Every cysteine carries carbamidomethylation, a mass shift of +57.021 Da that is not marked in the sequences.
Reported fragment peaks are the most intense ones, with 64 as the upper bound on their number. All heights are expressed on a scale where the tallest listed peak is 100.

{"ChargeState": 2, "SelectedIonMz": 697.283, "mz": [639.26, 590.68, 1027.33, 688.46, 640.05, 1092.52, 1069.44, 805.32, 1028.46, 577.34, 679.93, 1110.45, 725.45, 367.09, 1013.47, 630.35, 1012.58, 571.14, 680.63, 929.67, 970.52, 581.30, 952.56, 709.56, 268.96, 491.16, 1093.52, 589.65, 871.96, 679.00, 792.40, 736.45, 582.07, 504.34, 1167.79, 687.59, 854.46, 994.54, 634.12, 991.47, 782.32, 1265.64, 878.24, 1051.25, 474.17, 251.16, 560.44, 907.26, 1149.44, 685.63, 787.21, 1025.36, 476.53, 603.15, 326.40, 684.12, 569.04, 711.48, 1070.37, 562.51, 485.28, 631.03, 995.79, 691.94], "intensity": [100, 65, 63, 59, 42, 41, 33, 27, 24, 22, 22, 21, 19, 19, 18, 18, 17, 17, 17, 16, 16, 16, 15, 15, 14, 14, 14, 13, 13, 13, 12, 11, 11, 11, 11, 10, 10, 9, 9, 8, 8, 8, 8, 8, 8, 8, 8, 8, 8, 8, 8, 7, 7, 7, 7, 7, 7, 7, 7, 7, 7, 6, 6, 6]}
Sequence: KGT[+79.9663]GFSFFGT[+79.9663]GK 90%; or KGTGFS[+79.9663]FFGT[+79.9663]GK 10%
Localization is not certain.
Modified residues: phosphorylation on T3 and phosphorylation on T10; Formula: C58H86N14O22P2; Monoisotopic mass: 1392.5516 Da; Matched intensity: 39%; Bonds covered: 6 of 11; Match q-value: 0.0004; Residues the ladder does not order: G2-T3, F8-K12
Fragment matches (best match): 736.45 [y_6+], 970.52 [y_8+], 1027.33 [y_9+], 1265.64 [y_11+], 367.09 [b_3+], 571.14 [b_5+], 805.32 [b_7+], 491.16 [y_5-H3PO4+], 725.45 [y_7-H3PO4+], 1110.45 [y_10-H3PO4+], 268.96 [b_3-H3PO4+], 326.40 [b_4-H3PO4+], 560.44 [b_6-H3PO4+], 787.21 [b_7-H2O+], 854.46 [b_8-H3PO4+], 991.47 [b_9-H2O+], 1092.52 [b_10-H3PO4+], 1149.44 [b_11-H3PO4+], 688.46 [p-H2O++], 1028.46 [y_9+ isotope], 1093.52 [b_10-H3PO4+ isotope]

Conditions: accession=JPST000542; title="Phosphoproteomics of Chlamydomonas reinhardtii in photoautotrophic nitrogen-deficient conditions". Experimental condition: organism: Chlamydomonas reinhardtii; material: cells; medium: photoautotrophic, nitrogen-deficient, air with 5% CO2. The enzyme used for digestion was trypsin. Measurements were performed with LTQ Orbitrap as the instrument. MS2 resolution: low (0.5 m/z tolerance).